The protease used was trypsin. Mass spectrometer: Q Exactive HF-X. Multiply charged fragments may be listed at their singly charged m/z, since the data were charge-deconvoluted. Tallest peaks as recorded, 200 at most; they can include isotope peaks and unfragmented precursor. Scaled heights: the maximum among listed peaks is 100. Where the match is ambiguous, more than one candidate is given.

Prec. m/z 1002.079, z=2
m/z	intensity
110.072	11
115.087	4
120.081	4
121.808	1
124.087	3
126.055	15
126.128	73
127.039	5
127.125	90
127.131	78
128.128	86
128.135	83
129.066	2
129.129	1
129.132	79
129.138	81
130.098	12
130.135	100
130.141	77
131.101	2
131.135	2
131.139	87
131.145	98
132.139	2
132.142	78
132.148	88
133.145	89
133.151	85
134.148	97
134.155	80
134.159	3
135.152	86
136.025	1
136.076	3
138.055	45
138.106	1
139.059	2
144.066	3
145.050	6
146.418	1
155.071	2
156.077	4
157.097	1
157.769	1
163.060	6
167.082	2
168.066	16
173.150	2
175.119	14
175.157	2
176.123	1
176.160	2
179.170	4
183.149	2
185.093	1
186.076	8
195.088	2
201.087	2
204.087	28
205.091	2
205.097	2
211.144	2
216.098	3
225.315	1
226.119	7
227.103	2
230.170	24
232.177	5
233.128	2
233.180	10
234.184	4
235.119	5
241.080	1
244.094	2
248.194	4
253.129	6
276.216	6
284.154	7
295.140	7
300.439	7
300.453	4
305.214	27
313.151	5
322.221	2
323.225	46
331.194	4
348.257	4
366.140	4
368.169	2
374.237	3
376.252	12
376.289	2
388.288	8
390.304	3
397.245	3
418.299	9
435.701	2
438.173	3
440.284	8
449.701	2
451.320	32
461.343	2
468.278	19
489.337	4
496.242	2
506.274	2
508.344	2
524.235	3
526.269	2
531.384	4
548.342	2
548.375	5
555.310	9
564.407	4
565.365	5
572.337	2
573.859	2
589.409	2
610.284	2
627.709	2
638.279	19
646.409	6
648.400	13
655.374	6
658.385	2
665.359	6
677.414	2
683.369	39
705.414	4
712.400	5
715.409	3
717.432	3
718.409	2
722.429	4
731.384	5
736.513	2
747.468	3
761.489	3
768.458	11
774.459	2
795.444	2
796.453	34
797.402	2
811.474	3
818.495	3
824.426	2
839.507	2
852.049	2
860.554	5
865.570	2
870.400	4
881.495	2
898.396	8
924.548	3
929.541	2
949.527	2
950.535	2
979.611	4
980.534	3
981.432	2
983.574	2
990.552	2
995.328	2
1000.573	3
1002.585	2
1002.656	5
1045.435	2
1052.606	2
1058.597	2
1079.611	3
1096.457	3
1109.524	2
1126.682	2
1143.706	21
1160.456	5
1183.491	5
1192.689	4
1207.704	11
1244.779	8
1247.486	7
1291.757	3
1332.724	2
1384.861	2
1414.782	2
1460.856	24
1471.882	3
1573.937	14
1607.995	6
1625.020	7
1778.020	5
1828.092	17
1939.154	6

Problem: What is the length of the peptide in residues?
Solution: The peptide has 12 residues.

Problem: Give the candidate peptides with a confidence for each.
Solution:
1. [+304.2071]-YSQIPSVLVM[+15.9949]NK[+304.2071], 99%

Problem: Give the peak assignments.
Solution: 451.320 is y1 | 565.365 is y2 | 712.400 is y3 | 811.474 is y4 | 924.548 is y5 | 1207.704 is y8 | 468.278 is b1 | 555.310 is b2 | 683.369 is b3 | 796.453 is b4 | 980.534 is b6 | 1079.611 is b7 | 1192.689 is b8 | 1291.757 is b9 | 548.342 is y2-NH3 | 648.400 is y3-CH4SO | 747.468 is y4-CH4SO | 860.554 is y5-CH4SO | 1143.706 is y8-CH4SO | 1471.882 is y11-CH4SO | 665.359 is b3-H2O | 440.284 is a1 | 655.374 is a3 | 768.458 is a4 | 397.245 is int(IPSV) | 136.076 is immonium Y | 305.214 is tag ion | 126.128 is reporter ion | 127.125 is reporter ion | 127.131 is reporter ion | 128.128 is reporter ion | 128.135 is reporter ion | 129.129 is reporter ion | 129.132 is reporter ion | 129.138 is reporter ion | 130.135 is reporter ion | 130.141 is reporter ion | 131.135 is reporter ion | 131.139 is reporter ion | 131.145 is reporter ion | 132.139 is reporter ion | 132.142 is reporter ion | 132.148 is reporter ion | 133.145 is reporter ion | 133.151 is reporter ion | 134.148 is reporter ion | 134.155 is reporter ion | 134.159 is reporter ion | 135.152 is reporter ion

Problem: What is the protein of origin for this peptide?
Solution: GTPase Era, mitochondrial (ERAL1, O75616), residues 226 to 237.

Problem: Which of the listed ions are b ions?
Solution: b1, b2, b3, b4, b6, b7, b8 and b9.

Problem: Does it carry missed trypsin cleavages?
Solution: Zero missed sites.

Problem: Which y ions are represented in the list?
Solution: y1, y2, y3, y4, y5 and y8.